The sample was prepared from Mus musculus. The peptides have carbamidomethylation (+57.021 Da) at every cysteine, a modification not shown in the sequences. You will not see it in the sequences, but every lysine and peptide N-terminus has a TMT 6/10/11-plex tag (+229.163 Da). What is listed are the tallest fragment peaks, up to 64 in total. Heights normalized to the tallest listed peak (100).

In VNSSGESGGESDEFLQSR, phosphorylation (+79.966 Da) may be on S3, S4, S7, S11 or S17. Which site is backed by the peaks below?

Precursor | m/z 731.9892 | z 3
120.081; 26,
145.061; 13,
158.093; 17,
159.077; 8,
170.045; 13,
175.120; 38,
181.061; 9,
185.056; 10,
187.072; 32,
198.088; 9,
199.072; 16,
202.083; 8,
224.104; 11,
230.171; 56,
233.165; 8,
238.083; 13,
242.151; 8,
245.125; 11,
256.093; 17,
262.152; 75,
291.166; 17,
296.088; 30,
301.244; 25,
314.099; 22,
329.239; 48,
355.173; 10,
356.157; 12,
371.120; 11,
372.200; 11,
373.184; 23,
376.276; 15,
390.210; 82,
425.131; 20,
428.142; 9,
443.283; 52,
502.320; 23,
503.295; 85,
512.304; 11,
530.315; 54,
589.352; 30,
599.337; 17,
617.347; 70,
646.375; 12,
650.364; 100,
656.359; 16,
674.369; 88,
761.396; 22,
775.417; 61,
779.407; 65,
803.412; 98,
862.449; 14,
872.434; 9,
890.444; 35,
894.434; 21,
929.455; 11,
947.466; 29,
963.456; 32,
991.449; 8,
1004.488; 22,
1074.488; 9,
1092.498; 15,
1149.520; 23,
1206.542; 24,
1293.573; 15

Answer: S11 (VNSSGESGGES[+79.9663]DEFLQSR). With the modification on S11 there is a fit to b7 at 890.444, b8 at 947.466 and b9 at 1004.488; with it on S7 there is not. With the modification on S11 there is a fit to y3 at 390.210, y4 at 503.295 and y5 at 650.364; with it on S17 there is not. The assignment to S11 agrees with b4 at 617.347, b5 at 674.369 and b6 at 803.412, while the assignment to S4 does not.

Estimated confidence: 99%
Fragment annotation: 120.081 -> immonium F | 145.061 -> internal SG | 158.093 -> y1-NH3 | 159.077 -> internal GE-CO | 175.120 -> y1 | 187.072 -> internal GE | 202.083 -> internal NS | 230.171 -> whole tag | 242.151 -> internal LQ | 245.125 -> y2-NH3 | 262.152 -> y2 | 301.244 -> a1 | 329.239 -> b1 | 372.200 -> y3-H2O | 373.184 -> y3-NH3 | 390.210 -> y3 | 443.283 -> b2 | 502.320 -> a3 | 503.295 -> y4 | 512.304 -> b3-H2O | 530.315 -> b3 | 589.352 -> a4 | 599.337 -> b4-H2O | 617.347 -> b4 | 646.375 -> a5 | 650.364 -> y5 | 656.359 -> b5-H2O | 674.369 -> b5 | 761.396 -> y6-H2O | 775.417 -> a6 | 779.407 -> y6 | 803.412 -> b6 | 862.449 -> a7 | 872.434 -> b7-H2O | 890.444 -> b7 | 894.434 -> y7 | 929.455 -> b8-H2O | 947.466 -> b8 | 963.456 -> y8-H3PO4 | 1004.488 -> b9 | 1092.498 -> y9-H3PO4 | 1149.520 -> y10-H3PO4 | 1206.542 -> y11-H3PO4 | 1293.573 -> y12-H3PO4